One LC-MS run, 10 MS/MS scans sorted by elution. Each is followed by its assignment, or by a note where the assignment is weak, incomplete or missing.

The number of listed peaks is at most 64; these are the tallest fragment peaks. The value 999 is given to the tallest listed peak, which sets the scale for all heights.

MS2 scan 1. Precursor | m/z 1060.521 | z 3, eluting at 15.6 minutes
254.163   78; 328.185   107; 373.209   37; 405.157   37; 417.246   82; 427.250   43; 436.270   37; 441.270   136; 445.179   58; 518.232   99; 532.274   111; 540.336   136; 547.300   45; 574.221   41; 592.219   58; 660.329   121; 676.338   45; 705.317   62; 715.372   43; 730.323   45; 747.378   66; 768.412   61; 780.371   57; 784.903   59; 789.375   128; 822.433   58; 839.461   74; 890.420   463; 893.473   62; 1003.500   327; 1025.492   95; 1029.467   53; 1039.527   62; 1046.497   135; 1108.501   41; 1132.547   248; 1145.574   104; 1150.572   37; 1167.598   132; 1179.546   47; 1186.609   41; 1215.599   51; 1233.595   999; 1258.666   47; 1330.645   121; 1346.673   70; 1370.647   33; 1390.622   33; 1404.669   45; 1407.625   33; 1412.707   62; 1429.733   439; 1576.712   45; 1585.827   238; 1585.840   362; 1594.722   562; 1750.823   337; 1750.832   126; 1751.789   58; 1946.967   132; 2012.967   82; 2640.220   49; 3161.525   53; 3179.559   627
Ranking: {"VDILVNNAAEQYVRPC[+47.9847]ITEITEQDLER": "90%"}
Fragment assignments: 417.25 is y3; 532.27 is y4; 660.33 is y5; 789.38 is y6; 890.42 is y7; 1003.50 is y8; 1132.55 is y9; 1233.60 is y10; 1346.67 is y11; 1594.72 is y13; 1750.83 is y14; 2012.97 is y16; 2640.22 is y22; 328.19 is b3; 441.27 is b4; 540.34 is b5; 768.41 is b7; 839.46 is b8; 1039.53 is b10; 1167.60 is b11; 1330.65 is b12; 1429.73 is b13; 1585.83 is b14; 1946.97 is b17; 1145.57 is b20++; 1215.60 is y10-H2O; 1576.71 is y13-H2O; 822.43 is b8-NH3; 893.47 is b9-NH3; 1150.57 is b11-NH3; 1412.71 is b13-NH3; 784.90 is b14-NH3++; 3179.56 is parent; 254.16 is int(RP); 405.16 is int(RPC[+47.9847]); 547.30 is int(QYVR)

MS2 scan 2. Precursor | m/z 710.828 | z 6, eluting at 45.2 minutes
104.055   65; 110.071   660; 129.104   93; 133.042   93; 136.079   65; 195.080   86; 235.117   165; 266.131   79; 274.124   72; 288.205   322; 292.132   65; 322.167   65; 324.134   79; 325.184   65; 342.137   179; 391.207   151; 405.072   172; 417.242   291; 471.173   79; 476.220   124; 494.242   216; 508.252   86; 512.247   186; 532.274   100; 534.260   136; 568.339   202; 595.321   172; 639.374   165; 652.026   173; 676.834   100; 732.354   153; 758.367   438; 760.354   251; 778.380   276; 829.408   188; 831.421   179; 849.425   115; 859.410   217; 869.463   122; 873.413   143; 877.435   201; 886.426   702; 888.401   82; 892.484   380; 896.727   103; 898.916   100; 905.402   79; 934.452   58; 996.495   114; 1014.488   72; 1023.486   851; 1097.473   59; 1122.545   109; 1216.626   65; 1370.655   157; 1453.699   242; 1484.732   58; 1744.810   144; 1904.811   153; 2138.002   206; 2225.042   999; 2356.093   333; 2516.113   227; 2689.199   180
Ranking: {"EGLHGFHVHALGDTTNGC[+57.0215]MSTGPHFNPAGHVHGAPEDEIR picked at isotope +1": "45%", "EGLHGFHVHALGDTTN[+0.9840]GC[+57.0215]MSTGPHFNPAGHVHGAPEDEIR": "40%", "something else": "15%"}
Either deamidation, or the instrument picked a heavier isotope.
Fragment assignments for the first candidate: 288.21 is y2; 417.24 is y3; 532.27 is y4; 758.37 is y6; 829.41 is y7; 886.43 is y8; 1023.49 is y9; 512.25 is y9++; 1122.55 is y10; 1484.73 is y14; 873.41 is y16++; 2138.00 is y20; 2225.04 is y21; 2356.09 is y22; 2516.11 is y23; 494.24 is b5; 877.44 is b8; 1014.49 is b9; 1370.66 is b13; 476.22 is b5-H2O; 760.35 is b7-H2O; 859.41 is b8-H2O; 996.50 is b9-H2O; 534.26 is b10-H2O++; 676.83 is b13-H2O++; 1453.70 is b14-H2O; 235.12 is int(PH); 471.17 is int(PEDE); 104.06 is immonium M; 110.07 is immonium H; 133.04 is immonium C(cam)

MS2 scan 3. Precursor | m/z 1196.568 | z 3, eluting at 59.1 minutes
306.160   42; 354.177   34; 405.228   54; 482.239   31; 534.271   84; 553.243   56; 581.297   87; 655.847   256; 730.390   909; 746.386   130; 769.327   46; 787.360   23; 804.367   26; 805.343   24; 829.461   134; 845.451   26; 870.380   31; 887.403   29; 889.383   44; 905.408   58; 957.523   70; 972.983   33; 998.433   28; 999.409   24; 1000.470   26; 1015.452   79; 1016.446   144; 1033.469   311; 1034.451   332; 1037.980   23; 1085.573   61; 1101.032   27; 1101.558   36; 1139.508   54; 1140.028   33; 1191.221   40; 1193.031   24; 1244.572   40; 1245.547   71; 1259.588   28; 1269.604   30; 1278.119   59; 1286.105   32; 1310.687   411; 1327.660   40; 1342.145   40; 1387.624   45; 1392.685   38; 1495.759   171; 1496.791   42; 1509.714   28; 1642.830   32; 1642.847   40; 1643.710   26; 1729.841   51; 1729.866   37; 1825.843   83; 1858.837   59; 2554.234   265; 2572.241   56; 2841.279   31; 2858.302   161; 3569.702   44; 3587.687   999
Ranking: {"QQQGQSFTQPQQ[+0.9840]QQSQSFGQPQQQVPVEVMR": "55%", "QQQGQSFTQPQ[+0.9840]QQQSQSFGQPQQQVPVEVMR": "35%"}
Same sequence; the site is what is uncertain.
Fragment assignments for the first candidate: 306.16 is y2; 405.23 is y3; 534.27 is y4; 730.39 is y6; 829.46 is y7; 957.52 is y8; 1085.57 is y9; 1310.69 is y11; 655.85 is y11++; 1495.76 is y13; 1642.83 is y14; 1729.87 is y15; 972.98 is y17++; 1101.03 is y19++; 1278.12 is y22++; 1342.15 is y23++; 1392.69 is y24++; 1509.71 is y26++; 804.37 is b7; 905.41 is b8; 1033.47 is b9; 1387.62 is b12; 1858.84 is b16; 2858.30 is b25; 1269.60 is y22-NH3++; 553.24 is b5-NH3; 887.40 is b8-H2O; 1015.45 is b9-H2O; 1016.45 is b9-NH3; 2841.28 is b25-NH3; 3587.69 is parent; 354.18 is int(QPQ); 482.24 is int(QPQQ)

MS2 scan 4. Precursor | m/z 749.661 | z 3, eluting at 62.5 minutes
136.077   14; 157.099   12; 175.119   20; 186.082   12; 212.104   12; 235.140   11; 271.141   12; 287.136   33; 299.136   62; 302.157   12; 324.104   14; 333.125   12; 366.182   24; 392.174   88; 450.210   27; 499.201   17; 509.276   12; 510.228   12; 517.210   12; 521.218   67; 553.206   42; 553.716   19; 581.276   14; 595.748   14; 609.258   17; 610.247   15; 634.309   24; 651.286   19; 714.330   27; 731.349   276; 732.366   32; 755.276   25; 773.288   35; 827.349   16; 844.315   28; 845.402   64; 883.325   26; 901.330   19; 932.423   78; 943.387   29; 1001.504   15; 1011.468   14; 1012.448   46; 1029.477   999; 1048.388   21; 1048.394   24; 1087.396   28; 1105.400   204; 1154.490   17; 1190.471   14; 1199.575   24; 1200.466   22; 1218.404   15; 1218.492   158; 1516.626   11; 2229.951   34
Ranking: {"GVDFDVVEAPLEDRM[+15.9949]MNMY": "30%", "GVDFDVVEAPLEDRMMNM[+15.9949]Y": "20%", "GVDFDVVEAPLEDRMM[+15.9949]NMY": "20%", "something else": "30%"}
Same sequence; the site is what is uncertain.
Fragment assignments for the first candidate: 1105.40 is y8; 553.21 is y8++; 1218.49 is y9; 157.10 is b2; 732.37 is b7; 932.42 is b9; 1029.48 is b10; 845.40 is b15++; 844.32 is y6-NH3; 1087.40 is y8-H2O; 1154.49 is y9-CH4SO; 1200.47 is y9-H2O; 1011.47 is b10-H2O; 136.08 is immonium Y

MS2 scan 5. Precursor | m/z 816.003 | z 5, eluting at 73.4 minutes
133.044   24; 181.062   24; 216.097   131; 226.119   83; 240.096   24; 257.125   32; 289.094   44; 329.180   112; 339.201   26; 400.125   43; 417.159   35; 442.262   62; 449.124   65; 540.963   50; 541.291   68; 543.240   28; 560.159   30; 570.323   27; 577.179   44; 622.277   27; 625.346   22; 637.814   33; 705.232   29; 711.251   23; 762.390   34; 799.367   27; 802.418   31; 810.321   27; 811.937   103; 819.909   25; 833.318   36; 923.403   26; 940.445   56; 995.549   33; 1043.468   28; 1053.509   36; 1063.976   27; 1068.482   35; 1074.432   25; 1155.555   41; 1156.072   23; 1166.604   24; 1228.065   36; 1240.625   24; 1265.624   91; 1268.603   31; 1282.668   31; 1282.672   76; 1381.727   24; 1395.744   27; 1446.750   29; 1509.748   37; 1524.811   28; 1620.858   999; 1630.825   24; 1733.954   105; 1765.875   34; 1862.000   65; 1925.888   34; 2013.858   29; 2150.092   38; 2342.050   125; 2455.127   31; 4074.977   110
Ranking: no reliable match

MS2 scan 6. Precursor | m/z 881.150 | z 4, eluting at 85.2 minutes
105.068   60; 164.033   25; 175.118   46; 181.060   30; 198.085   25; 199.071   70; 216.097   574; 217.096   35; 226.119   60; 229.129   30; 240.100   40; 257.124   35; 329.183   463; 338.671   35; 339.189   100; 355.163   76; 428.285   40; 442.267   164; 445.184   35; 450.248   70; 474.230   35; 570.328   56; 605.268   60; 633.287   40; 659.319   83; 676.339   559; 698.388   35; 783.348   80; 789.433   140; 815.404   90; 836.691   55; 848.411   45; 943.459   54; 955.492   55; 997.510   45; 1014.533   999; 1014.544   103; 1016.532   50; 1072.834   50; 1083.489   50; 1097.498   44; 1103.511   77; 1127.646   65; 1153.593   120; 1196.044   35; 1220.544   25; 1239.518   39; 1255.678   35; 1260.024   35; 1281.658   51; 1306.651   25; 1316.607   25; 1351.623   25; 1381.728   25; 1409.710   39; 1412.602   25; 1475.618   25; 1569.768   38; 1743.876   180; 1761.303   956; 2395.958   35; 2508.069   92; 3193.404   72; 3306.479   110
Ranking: {"SQMFQQSSC[+57.0215]HVLQ[+0.9840]QQC[+57.0215]C[+57.0215]QQLPQIPEQFR": "15%", "SQMFQ[+0.9840]QSSC[+57.0215]HVLQQQC[+57.0215]C[+57.0215]QQLPQIPEQFR": "15%", "SQMFQQ[+0.9840]SSC[+57.0215]HVLQQQC[+57.0215]C[+57.0215]QQLPQIPEQFR": "15%", "SQMFQQSSC[+57.0215]HVLQQ[+0.9840]QC[+57.0215]C[+57.0215]QQLPQIPEQFR": "15%", "something else": "40%"}
Fragment assignments for the first candidate: 175.12 is y1; 450.25 is y3; 676.34 is y5; 338.67 is y5++; 789.43 is y6; 1014.53 is y8; 1255.68 is y10; 3306.48 is y26; 216.10 is b2; 2508.07 is b20; 659.32 is y5-NH3; 997.51 is y8-NH3; 198.09 is b2-H2O; 199.07 is b2-NH3; 226.12 is int(PQ); 229.13 is int(QQ-CO); 257.12 is int(QQ)

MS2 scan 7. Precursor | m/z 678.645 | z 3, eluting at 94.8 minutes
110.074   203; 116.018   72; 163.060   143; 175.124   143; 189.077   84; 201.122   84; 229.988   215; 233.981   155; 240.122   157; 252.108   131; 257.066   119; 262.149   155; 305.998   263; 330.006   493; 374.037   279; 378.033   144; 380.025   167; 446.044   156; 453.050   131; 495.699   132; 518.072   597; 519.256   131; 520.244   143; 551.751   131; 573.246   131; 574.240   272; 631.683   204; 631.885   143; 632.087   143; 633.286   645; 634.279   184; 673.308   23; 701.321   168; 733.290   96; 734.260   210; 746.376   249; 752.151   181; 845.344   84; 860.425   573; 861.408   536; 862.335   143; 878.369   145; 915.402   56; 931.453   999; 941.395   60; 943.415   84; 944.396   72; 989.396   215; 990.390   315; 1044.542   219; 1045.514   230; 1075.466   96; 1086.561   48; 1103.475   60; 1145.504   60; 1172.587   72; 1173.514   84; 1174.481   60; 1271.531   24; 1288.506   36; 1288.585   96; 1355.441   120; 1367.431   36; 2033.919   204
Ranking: {"RQQ[+0.9840]C[+57.0215]C[+57.0215]QQLANINEQSR": "40%", "RQ[+0.9840]QC[+57.0215]C[+57.0215]QQLANINEQSR": "40%", "RQQC[+57.0215]C[+57.0215]Q[+0.9840]QLANINEQSR": "15%"}
Same sequence; the site is what is uncertain.
Fragment assignments for the first candidate: 262.15 is y2; 519.26 is y4; 633.29 is y5; 746.38 is y6; 860.43 is y7; 931.45 is y8; 1044.54 is y9; 1172.59 is y10; 574.24 is b4; 734.26 is b5; 862.34 is b6; 990.39 is b7; 495.70 is b7++; 1103.48 is b8; 701.32 is b11++; 1271.53 is b10-NH3; 878.37 is b14-NH3++; 2033.92 is parent

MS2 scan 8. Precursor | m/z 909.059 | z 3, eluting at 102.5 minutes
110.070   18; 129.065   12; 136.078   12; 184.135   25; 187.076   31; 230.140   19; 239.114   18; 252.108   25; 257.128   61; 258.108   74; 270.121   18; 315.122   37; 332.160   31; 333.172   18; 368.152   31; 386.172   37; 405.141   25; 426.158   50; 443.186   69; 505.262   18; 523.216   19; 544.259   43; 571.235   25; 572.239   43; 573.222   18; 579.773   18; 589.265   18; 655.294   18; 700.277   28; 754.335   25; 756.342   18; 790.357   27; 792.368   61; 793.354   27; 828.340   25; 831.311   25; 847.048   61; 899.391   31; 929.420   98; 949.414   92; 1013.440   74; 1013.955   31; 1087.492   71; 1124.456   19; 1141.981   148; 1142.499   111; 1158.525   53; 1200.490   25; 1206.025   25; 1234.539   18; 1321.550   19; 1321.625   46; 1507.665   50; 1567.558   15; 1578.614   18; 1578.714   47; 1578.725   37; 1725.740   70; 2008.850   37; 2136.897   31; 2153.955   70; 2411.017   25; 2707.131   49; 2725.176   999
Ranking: {"DAAGQQ[+0.9840]QQTAM[+15.9949]AGEYAGTHGTEATGEK": "55%", "DAAGQQQ[+0.9840]QTAM[+15.9949]AGEYAGTHGTEATGEK": "40%"}
Same sequence; the site is what is uncertain.
Fragment assignments for the first candidate: 333.17 is y3; 505.26 is y5; 792.37 is y8; 929.42 is y9; 1087.49 is y11; 544.26 is y11++; 1158.53 is y12; 579.77 is y12++; 1321.63 is y13; 1507.67 is y15; 754.34 is y15++; 1578.71 is y16; 1725.74 is y17; 949.41 is y19++; 1013.44 is y20++; 2153.96 is y21; 1141.98 is y22++; 2411.02 is y23; 1206.03 is y23++; 1234.54 is y24++; 258.11 is b3; 443.19 is b5; 572.24 is b6; 700.28 is b7; 828.34 is b8; 2008.85 is y20-NH3; 2136.90 is y21-NH3; 426.16 is b5-NH3; 1200.49 is b12-H2O; 2725.18 is parent; 129.07 is int(AG); 239.11 is int(TH); 405.14 is int(M[+15.9949]AGE); 110.07 is immonium H; 136.08 is immonium Y

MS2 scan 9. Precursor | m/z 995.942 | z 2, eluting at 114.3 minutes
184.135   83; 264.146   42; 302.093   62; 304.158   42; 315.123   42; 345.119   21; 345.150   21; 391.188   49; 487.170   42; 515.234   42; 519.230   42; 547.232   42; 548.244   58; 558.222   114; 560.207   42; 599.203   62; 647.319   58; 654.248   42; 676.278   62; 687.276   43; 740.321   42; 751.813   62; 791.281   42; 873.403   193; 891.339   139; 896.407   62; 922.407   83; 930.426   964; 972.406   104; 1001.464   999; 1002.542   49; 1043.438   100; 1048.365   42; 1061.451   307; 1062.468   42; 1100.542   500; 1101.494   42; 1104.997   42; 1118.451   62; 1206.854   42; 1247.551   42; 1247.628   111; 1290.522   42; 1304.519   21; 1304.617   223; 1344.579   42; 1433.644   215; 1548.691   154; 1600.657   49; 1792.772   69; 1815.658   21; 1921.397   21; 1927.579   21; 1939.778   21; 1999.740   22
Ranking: {"AQDQDEGFVAGPEQQSRE": "99%"}
Fragment assignments: 304.16 is y2; 391.19 is y3; 647.32 is y5; 873.40 is y7; 930.43 is y8; 1001.46 is y9; 1100.54 is y10; 1304.62 is y12; 1433.64 is y13; 1548.69 is y14; 896.41 is y16++; 558.22 is b5; 891.34 is b8; 1061.45 is b10; 1344.58 is b13; 1600.66 is b15; 922.41 is b17++; 972.41 is b9-H2O; 1043.44 is b10-H2O

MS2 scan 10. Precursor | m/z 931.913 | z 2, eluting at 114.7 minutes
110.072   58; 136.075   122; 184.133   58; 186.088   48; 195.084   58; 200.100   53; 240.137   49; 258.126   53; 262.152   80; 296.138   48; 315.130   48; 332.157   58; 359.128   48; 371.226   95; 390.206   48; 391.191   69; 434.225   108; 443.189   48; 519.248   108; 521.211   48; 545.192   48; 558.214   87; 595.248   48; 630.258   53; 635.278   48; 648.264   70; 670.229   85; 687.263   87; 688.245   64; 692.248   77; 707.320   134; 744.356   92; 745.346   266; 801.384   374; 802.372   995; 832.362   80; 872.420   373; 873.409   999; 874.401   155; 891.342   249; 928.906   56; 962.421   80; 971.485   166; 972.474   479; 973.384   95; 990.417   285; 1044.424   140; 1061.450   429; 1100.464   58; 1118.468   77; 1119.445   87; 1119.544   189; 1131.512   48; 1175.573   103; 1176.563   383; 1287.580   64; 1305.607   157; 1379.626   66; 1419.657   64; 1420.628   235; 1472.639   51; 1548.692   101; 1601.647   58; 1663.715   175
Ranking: {"AQDQDEGFVAGPEQQ[+0.9840]SR": "60%", "AQDQDEGFVAGPEQ[+0.9840]QSR": "40%"}
Same sequence; the site is what is uncertain.
Fragment assignments for the first candidate: 262.15 is y2; 391.19 is y3; 519.25 is y4; 745.35 is y6; 802.37 is y7; 873.41 is y8; 972.47 is y9; 1119.54 is y10; 1176.56 is y11; 1305.61 is y12; 1420.63 is y13; 1548.69 is y14; 1663.72 is y15; 832.36 is y15++; 200.10 is b2; 315.13 is b3; 443.19 is b4; 558.21 is b5; 687.26 is b6; 891.34 is b8; 990.42 is b9; 1061.45 is b10; 1118.47 is b11; 1472.64 is b14; 1601.65 is b15; 1287.58 is y12-H2O; 670.23 is b6-NH3; 973.38 is b9-NH3; 1044.42 is b10-NH3; 1100.46 is b11-H2O; 962.42 is a9

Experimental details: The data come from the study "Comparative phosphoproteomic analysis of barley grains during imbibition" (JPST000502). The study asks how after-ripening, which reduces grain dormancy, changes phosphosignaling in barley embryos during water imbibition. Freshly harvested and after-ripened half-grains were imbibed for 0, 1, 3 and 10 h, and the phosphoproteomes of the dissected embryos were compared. Sample details: organism: Hordeum vulgare; strain: Golden Promise; material: embryo; extract: phosphopeptide enrichment (HAMMOC, titania). Proteins were subjected to digestion with trypsin. Instrument of acquisition: TripleTOF 5600.